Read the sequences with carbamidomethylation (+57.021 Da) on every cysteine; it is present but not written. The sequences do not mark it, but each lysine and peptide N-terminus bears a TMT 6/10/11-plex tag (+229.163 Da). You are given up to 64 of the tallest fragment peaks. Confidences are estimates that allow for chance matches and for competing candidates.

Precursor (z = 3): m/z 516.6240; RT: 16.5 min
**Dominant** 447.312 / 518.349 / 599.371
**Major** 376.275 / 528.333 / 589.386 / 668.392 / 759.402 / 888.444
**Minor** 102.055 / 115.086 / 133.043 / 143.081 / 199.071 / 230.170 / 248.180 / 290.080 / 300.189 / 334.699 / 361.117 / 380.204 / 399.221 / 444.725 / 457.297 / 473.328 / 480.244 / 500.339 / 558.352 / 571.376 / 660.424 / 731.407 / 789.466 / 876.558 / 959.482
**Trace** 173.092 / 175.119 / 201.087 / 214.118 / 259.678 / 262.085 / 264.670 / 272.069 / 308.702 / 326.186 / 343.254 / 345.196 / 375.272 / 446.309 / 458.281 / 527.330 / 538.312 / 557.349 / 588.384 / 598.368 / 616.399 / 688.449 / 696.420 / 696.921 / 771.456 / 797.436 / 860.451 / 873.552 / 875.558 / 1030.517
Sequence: LNAACEAAAAK (0.99)
Elemental formula: C60[13C]8H116N16[15N]2O20S
Monoisotopic mass: 1546.8543 Da
Cleavages seen: 10 of 10
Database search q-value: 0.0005
Precursor neutral mass: 1546.850 Da
Order taken from the database: none
Fragment ions: Imm-E 102.055, int AA-CO 115.086, Imm-C(cam) 133.043, int AA 143.081, int EA-CO 173.092, int EA 201.087, int AAA 214.118, intact tag 230.170, y3 2+ 259.678, int CE-CO 262.085, int CE-H2O 272.069, int CE 290.080, b1 343.254, int ACE 361.117, y1 376.275, y2 447.312, b2 457.297, a3 500.339, y3 518.349, b3 528.333, y4-H2O 571.376, y4 589.386, b4 599.371, y5 660.424, a5 731.407, b5 759.402, y6-H2O 771.456, y6 789.466, a6 860.451, b6 888.444, b7 959.482, b8 1030.517

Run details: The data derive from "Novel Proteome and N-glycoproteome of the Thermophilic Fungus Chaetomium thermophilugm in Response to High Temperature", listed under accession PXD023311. Derived from Thermochaetoides thermophila. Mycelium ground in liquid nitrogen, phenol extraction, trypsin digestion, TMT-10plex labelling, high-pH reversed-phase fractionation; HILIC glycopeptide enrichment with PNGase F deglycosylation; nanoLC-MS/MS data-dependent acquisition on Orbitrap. Experimental condition: strain: CGMCC 3.17990; material: mycelium; medium: CCM medium; time: 3 days growth; temperature: 30, 50 and 55 °C mixed in one TMT set; fraction: 5. The peptides come from proteins digested with trypsin. Acquisition: HCD on Q Exactive Plus.